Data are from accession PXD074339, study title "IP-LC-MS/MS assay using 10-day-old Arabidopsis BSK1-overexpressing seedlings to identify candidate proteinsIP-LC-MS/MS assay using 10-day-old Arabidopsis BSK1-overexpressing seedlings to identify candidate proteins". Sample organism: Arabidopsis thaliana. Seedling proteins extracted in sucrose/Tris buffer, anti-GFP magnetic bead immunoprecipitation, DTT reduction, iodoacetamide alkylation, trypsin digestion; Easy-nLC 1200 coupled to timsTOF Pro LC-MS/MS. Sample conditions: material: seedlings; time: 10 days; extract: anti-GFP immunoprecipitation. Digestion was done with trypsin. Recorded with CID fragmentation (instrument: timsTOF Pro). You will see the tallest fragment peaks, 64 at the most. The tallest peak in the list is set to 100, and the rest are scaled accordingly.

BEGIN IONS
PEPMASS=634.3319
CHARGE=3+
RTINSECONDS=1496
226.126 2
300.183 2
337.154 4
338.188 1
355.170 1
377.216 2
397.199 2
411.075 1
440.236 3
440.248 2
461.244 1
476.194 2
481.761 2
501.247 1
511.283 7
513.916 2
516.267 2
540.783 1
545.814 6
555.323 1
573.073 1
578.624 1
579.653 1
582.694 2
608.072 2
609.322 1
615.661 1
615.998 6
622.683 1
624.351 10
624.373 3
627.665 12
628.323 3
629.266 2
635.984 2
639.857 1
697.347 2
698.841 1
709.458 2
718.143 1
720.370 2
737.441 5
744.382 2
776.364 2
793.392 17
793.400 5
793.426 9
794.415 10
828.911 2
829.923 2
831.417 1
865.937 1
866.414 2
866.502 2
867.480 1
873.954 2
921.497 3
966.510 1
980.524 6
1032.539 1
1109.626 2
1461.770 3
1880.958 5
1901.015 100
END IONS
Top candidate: RPADAILENKPQETYR (confidence 0.90)
Chemical formula: C82H133N25O27
Calculated mass: 1899.9803 Da
Mass error: -3.4 ppm
Matched intensity: 56%
Peak assignments:
y2	338.188
y6	793.392
y6 2+	397.199
y7	921.497
y7 2+	461.244
y12	1461.770
b4	440.236
b6	624.351
b7	737.441
b9	980.524
y6-NH3	776.364
b9-H2O 2+	481.761
b10-H2O 2+	545.814
precursor-H2O 3+	628.323
precursor	1901.015